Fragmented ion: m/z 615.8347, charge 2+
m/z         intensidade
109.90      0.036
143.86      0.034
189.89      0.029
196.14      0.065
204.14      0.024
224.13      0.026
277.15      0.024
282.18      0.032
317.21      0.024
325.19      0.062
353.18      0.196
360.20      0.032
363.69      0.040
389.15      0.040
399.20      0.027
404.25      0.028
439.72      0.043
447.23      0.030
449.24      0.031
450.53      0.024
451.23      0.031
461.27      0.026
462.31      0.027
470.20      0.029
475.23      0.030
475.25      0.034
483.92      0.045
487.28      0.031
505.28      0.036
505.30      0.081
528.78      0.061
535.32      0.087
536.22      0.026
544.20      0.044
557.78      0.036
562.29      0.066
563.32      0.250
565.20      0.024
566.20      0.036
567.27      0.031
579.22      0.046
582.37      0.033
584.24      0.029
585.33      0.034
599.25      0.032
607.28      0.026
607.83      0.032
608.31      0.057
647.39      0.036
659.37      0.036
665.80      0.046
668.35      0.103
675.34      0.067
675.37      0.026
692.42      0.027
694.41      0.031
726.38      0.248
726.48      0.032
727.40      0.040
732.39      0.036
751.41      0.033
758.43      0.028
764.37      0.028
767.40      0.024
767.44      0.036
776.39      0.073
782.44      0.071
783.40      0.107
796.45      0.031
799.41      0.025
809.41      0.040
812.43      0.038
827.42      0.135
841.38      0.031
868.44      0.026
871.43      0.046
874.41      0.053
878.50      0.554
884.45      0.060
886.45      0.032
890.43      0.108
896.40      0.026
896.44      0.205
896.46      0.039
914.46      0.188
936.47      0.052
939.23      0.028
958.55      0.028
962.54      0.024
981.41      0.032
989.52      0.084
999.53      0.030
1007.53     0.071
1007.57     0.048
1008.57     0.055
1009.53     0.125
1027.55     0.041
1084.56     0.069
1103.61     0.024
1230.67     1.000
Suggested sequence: QLE(-18.01)PIYTSLGK
ID confidence: possible
Neutral mass: 1229.655 Da
Fragment assignments: y2 at 204.14; b2-H2O at 224.13; y3 at 317.21; a3 at 325.19; b3 at 353.18; y4 at 404.25; internal-PIYT at 475.25; y5-H2O at 487.28; y5 at 505.30; a5 at 535.32; internal-PIYTS at 562.29; b5 at 563.32; y6 at 668.35; internal-PIYTSL at 675.37; b6 at 726.38; b7-H2O at 809.41; b7 at 827.42; y8 at 878.50; b8-H2O at 896.44; b8 at 914.46; y9 at 989.52; b9-H2O at 1009.53; b9 at 1027.55; b10 at 1084.56; precursor at 1230.67

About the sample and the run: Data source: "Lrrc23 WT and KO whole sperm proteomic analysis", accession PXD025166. The sample was taken from Mus musculus. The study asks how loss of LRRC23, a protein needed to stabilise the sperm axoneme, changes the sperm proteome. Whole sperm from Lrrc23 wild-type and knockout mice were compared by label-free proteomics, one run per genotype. Peptides were produced with trypsin as the protease. The spectra were recorded on timsTOF Pro.